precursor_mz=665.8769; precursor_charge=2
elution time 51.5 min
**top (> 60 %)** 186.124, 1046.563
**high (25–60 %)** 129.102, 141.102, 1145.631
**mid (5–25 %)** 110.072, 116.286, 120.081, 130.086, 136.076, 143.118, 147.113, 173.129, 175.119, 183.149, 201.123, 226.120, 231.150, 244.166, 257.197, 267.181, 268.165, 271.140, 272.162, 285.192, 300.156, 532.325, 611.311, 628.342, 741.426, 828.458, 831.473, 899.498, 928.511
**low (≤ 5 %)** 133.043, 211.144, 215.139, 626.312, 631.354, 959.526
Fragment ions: 120.08: immonium F | 173.13: SL-CO internal | 175.12: y1 | 183.15: LP-CO internal | 186.12: b1 | 201.12: SL internal | 211.14: LP internal | 226.12: PQ internal | 257.20: a2 | 267.18: b2-H2O | 268.17: b2-NH3 | 272.16: ASL internal | 285.19: b2 | 611.31: y5-NH3 | 628.34: y5 | 741.43: y6 | 828.46: y7 | 899.50: y8 | 1046.56: y9 | 1145.63: y10
Possible identities:
1. [+57.0215]-KVFASLPQVER (prob. 0.45)
2. K[+57.0215]VFASLPQVER (prob. 0.45)
Too few site-determining ions to place the modification firmly.
From protein: WD repeat-containing protein 1 (WDR1, O75083) | Position in protein: 7-17 | Measured neutral mass: 1329.739 Da

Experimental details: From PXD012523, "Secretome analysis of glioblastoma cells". This one is from Homo sapiens. Conditions of this sample: strain: LN308 glioblastoma cell line; material: conditioned medium (secretome); medium: serum-free DMEM; extract: ethanol-precipitated proteins, tryptic digest. Protein cleavage by trypsin. Spectra were recorded on Q Exactive using HCD fragmentation.